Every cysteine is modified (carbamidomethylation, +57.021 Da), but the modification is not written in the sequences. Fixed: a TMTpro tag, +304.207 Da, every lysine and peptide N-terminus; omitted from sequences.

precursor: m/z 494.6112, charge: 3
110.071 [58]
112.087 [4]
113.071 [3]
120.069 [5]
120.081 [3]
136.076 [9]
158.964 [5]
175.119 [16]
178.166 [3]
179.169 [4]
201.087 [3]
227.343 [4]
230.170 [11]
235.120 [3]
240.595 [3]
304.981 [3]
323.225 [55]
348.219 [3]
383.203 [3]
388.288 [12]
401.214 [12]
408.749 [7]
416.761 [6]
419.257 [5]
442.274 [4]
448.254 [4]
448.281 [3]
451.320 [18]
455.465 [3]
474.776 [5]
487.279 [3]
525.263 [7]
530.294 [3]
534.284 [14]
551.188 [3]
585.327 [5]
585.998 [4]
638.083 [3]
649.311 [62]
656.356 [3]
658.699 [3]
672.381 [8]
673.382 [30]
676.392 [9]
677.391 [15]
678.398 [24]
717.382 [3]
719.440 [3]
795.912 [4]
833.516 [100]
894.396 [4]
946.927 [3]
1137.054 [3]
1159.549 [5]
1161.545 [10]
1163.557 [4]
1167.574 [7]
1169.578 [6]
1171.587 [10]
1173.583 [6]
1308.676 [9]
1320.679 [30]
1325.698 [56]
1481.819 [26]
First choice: NDDPERK (confidence 90%)
Modifications: only the fixed ones
Formula: C50[13C]14H106N14[15N]4O21
Precursor error: -0.9 ppm
Intensity explained: 33%
Bond coverage: 4 of 6
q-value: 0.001
Explained peaks: 112.087 = Imm-R-NH3 | 383.203 = internal PER | 408.749 = y(4)-NH3²⁺ | 419.257 = b(1) | 451.320 = y(1) | 474.776 = y(5)²⁺ | 534.284 = b(2) | 649.311 = b(3) | 719.440 = y(3)-NH3 | 833.516 = y(4) | 1481.819 = p

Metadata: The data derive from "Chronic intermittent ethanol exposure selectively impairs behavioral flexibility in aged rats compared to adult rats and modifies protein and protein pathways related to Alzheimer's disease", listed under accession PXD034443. The analysed material came from Rattus norvegicus. The sample: material: hippocampus; time: young adult (8 weeks old at start); tmt mix: ethanol gavage and water gavage rats; fraction: 15. Enzyme used for proteolysis: trypsin. Instrument for these spectra: Q Exactive HF.